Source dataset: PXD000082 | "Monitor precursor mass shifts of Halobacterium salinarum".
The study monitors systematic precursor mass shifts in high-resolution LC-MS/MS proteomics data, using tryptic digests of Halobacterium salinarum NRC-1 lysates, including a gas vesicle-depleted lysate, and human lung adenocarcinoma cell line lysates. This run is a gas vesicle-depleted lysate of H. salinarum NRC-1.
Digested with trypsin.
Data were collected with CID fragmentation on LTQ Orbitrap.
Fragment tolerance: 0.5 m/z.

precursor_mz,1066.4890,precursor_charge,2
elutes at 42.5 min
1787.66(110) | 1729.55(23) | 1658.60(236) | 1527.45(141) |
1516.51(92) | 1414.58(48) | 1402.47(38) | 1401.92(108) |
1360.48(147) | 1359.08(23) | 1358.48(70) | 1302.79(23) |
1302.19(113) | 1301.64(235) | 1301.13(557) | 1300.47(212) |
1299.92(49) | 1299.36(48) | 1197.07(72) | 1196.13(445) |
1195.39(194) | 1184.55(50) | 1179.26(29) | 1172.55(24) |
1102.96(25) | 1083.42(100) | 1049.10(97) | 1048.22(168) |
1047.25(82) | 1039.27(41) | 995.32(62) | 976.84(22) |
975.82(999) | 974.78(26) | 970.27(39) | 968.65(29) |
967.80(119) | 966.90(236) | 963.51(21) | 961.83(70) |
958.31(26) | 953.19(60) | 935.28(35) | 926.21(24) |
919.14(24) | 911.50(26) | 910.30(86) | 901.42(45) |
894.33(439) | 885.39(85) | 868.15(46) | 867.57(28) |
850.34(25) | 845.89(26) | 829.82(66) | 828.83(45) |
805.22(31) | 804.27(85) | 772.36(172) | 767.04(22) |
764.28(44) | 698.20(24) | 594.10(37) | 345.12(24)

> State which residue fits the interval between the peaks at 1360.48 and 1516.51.
Delta = 156.03; match: arginine (R) (residue mass 156.10).

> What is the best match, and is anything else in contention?
AAMENVRPTITDDLMEYY
Conf.: secure
Not ruled out: none

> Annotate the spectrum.
| m/z | ion |
|---|---|
| 345.12 | y2 |
| 772.36 | b7 |
| 885.39 | b16-H2O++ |
| 894.33 | b16++ |
| 966.90 | b17-H2O++ |
| 970.27 | b9 |
| 975.82 | b17++ |
| 995.32 | y16++ |
| 1083.42 | b10 |
| 1184.55 | b11 |
| 1299.36 | b12 |
| 1360.48 | y11 |
| 1414.58 | b13 |
| 1516.51 | y12 |
| 1527.45 | b14 |
| 1658.60 | b15 |
| 1729.55 | y14 |
| 1787.66 | b16 |